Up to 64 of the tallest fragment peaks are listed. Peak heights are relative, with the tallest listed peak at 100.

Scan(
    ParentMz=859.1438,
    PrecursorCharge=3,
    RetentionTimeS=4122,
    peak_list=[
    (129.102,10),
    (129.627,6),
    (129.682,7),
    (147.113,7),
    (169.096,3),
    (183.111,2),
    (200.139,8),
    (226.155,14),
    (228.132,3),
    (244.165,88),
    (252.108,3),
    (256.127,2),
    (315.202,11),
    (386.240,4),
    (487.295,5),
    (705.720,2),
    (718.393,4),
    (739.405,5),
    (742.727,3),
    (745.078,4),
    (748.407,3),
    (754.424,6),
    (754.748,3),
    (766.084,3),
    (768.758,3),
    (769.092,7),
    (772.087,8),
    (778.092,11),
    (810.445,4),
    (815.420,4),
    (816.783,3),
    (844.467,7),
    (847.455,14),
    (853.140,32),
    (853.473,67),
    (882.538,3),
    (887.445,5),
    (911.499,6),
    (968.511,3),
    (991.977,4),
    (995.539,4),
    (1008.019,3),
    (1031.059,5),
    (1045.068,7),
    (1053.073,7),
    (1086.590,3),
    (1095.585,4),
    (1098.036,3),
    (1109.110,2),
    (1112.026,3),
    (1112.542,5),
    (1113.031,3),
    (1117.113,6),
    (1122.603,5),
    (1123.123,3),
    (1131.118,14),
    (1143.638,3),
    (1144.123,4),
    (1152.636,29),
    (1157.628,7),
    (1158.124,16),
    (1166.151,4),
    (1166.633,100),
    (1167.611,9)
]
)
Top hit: QVSGPERTIPITREEKPAVTAAPK
Match confidence: good
Mods: none; Calculated monoisotopic mass: 2574.4129 Da; Share of listed intensity explained: 71%; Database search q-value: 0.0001; Organism: Homo sapiens; Neutral mass: 2574.410 Da; Residues whose order the peaks leave open: Q1-V2, G4-I9, P10-R13, P17-A18
Ion assignments: 129.102 = y1-H2O | 147.113 = y1 | 169.096 = int(PA) | 200.139 = a2 | 226.155 = y2-H2O | 228.132 = b2 | 244.165 = y2 | 315.202 = y3 | 386.240 = y4 | 487.295 = y5 | 718.393 = b13++ | 754.424 = y21+++ | 847.455 = b15++ | 853.140 = parent-H2O+++ | 853.473 = parent-NH3+++ | 882.538 = y9 | 911.499 = b16++ | 968.511 = b9 | 995.539 = b18++ | 1045.068 = b19++ | 1086.590 = b20-H2O++ | 1095.585 = b20++ | 1122.603 = y11-H2O | 1131.118 = b21++ | 1157.628 = b22-H2O++ | 1158.124 = b22-NH3++ | 1166.151 = y22-NH3++ | 1166.633 = b22++

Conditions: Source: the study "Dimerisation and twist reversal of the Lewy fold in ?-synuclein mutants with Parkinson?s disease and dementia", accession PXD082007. Organism of origin: Homo sapiens. Recorded for this sample: material: brain; extract: sarkosyl-insoluble fraction; method: label-free LC-MS/MS, Q Exactive Plus. Digest: trypsin. The experiment used HCD for fragmentation.